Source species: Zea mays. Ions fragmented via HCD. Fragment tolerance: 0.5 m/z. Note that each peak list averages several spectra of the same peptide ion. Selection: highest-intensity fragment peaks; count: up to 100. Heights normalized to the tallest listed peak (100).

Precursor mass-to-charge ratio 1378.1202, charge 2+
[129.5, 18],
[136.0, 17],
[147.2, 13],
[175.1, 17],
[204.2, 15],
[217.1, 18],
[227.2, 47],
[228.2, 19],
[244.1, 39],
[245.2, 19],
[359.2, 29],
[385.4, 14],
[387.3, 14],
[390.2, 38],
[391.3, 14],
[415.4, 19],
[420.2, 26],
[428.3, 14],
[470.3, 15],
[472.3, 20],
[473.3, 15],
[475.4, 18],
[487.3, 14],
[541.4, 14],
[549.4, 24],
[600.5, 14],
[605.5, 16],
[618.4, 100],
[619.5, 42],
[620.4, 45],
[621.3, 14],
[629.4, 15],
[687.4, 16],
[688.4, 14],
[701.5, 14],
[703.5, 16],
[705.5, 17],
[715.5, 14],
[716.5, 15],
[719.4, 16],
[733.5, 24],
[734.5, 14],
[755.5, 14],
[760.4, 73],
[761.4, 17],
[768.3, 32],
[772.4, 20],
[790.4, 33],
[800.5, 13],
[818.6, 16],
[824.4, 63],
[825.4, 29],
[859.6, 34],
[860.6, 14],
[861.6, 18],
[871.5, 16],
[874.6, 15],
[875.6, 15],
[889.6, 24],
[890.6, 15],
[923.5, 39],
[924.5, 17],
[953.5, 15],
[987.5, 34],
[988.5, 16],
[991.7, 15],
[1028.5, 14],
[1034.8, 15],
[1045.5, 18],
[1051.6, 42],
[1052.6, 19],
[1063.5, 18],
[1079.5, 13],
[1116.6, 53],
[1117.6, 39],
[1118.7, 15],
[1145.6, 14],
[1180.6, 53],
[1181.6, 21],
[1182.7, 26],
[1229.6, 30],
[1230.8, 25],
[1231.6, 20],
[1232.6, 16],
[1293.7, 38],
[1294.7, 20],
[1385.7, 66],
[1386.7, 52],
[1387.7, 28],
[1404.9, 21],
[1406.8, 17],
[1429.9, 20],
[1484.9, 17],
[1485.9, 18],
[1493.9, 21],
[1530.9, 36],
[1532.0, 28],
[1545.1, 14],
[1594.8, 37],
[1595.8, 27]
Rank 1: ASGVDQM[Oxidation]NNEVTSLLEQVGM[Oxidation]AEMNR (prob. 0.99)
Chemical formula: C109H183N33O44S3 | Calculated monoisotopic mass: 2754.2259 Da | Intensity explained: 26% | Bond coverage: 13 of 24 | Residues whose order the peaks leave open: A1-M7, N8-V11, G19-M20, M23-N24
Identified fragments: 824.4: y7, 1180.6: y10, 620.4: y5, 1051.6: y9, 923.5: y8, 1293.7: y11, 1594.8: y14, 825.4: y7 isotope, 1595.8: y14 isotope, 420.2: y3, 549.4: y4, 1493.9: y13, 1181.6: y10 isotope, 1294.7: y11 isotope, 1052.6: y9 isotope, 1045.5: b10-NH3, 1406.8: y12, 705.5: b7, 175.1: y1, 924.5: y8 isotope, 687.4: b7-H2O, 541.4: b6-NH3, 621.3: y5 isotope